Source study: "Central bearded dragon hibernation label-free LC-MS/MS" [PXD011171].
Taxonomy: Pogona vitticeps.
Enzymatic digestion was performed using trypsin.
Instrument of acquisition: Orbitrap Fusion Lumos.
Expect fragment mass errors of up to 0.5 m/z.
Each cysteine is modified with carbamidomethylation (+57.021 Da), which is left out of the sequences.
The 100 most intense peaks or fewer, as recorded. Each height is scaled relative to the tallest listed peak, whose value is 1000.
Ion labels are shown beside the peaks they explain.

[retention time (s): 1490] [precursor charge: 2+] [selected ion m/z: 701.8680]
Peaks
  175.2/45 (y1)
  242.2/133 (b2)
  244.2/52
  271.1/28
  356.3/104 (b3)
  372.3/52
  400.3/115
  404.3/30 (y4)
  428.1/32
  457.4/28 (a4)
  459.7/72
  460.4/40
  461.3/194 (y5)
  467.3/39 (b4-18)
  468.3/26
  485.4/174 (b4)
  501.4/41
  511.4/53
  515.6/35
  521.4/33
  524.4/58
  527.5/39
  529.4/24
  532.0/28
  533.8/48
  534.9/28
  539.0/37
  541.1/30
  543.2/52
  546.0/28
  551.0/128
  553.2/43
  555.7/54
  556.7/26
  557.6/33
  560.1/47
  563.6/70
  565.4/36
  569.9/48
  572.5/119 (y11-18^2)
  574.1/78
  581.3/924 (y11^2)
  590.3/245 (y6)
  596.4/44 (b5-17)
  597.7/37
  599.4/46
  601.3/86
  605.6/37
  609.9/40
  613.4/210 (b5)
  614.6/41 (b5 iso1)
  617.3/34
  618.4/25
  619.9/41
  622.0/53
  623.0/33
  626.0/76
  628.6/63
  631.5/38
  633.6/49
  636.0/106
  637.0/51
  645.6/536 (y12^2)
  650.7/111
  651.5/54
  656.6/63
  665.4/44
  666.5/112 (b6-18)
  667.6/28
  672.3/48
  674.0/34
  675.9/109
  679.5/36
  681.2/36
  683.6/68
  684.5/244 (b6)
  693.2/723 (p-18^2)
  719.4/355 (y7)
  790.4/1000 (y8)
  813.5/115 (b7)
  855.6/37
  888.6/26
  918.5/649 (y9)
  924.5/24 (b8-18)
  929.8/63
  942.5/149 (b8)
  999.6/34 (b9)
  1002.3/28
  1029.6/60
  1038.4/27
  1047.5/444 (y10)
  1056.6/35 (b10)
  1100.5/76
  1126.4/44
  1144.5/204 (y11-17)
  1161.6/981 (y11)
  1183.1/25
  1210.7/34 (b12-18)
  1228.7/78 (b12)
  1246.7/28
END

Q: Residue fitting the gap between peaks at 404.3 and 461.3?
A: Subtraction gives 57.0, which matches the residue mass of glycine (G) (57.0).

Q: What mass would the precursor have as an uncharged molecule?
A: Taking the proton mass 1.00728 off the m/z and then multiplying by 2 gives 1401.721 Da.

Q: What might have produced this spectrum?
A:
1) LKNEKAEEGGTAR | 0.99